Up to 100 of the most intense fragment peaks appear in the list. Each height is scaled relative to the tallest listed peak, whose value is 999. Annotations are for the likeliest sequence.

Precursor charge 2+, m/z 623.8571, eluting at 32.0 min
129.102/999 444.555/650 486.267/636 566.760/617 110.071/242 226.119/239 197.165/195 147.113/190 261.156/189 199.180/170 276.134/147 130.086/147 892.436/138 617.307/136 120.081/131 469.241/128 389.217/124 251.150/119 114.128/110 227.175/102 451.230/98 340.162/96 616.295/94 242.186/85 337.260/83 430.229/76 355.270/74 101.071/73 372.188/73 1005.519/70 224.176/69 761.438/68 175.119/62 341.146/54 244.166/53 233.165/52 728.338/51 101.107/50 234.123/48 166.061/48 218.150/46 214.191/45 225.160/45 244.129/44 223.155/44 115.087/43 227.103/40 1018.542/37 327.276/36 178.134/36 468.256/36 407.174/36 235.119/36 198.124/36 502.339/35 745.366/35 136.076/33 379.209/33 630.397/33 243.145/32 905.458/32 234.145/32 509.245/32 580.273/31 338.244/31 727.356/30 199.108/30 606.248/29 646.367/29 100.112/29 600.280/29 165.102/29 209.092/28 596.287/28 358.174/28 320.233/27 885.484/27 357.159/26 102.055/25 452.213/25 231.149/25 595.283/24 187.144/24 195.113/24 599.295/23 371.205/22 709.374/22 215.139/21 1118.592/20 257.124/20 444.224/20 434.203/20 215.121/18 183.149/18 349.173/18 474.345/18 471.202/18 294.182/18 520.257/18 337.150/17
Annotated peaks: 147.113 y1 +K | 261.156 y2 +N | 389.217 y3 +Q | 486.267 y4 +P | 617.307 y5 +M | 745.366 y6 +Q | 892.436 y7 +F | 1005.519 y8 +I | 242.186 b2 +KL | 355.270 b3 +I | 502.339 b4 +F | 630.397 b5 +Q | 761.438 b6 +M | 129.102 y1-H2O | 130.086 y1-NH3 | 243.145 y2-H2O | 244.129 y2-NH3 | 371.205 y3-H2O | 372.188 y3-NH3 | 468.256 y4-H2O | 469.241 y4-NH3 | 600.280 y5-NH3 | 728.338 y6-NH3 | 224.176 b2-H2O | 225.160 b2-NH3 | 337.260 b3-H2O | 338.244 b3-NH3 | 101.107 a1 | 214.191 a2 | 327.276 a3 | 474.345 a4 | 340.162 int(PQN) | 357.159 int(QMP) | 407.174 int(FQM) | 471.202 int(MPQN) | 520.257 int(IFQM) | 101.071 imm(Q) | 120.081 imm(F)
Peptide matches:
  KLIFQMPQNK (prob. 99%)
Calculated mass: 1245.6904 Da | Intensity explained: 49% | Cleavages seen: 8 of 9 | Precursor neutral mass: 1245.700 Da | Order not fixed by the main ion series: K1-L2

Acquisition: The sample was obtained from Homo sapiens. Sample details: clinical group: histologically normal; time: adult; material: CD4+ T cells; extract: basic reversed-phase peptide fractionation; method: basic reversed-phase fractionation, LTQ Orbitrap Velos; fraction: 13. Precursor fragmentation: HCD.